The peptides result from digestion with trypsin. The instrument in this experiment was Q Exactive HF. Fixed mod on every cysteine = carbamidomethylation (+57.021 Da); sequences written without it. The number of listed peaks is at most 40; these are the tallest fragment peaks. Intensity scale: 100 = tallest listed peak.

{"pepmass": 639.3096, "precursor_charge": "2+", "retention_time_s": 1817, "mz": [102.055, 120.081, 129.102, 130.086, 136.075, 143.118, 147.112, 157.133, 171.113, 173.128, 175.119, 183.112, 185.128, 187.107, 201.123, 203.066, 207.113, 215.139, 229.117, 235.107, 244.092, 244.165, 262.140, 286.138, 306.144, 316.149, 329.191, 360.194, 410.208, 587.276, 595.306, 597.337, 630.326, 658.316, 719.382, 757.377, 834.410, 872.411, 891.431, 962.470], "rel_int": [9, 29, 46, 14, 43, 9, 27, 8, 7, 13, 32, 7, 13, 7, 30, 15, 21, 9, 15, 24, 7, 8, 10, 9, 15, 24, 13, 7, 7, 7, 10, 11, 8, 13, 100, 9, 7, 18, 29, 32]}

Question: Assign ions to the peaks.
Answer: 175.119 y1 +R, 719.382 y6, 360.194 y6++, 834.410 y7 +D, 891.431 y8 +G, 962.470 y9 +A, 203.066 b2 +SD, 316.149 b3 +I, 587.276 y11-NH3++, 244.092 int AGD, 120.081 immonium F

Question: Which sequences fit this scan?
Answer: SDIAGDPTFQAR, probability 0.99

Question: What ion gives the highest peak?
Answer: mz=719.382; ion=y6; description=the last 6 residues (PTFQAR), charge 1+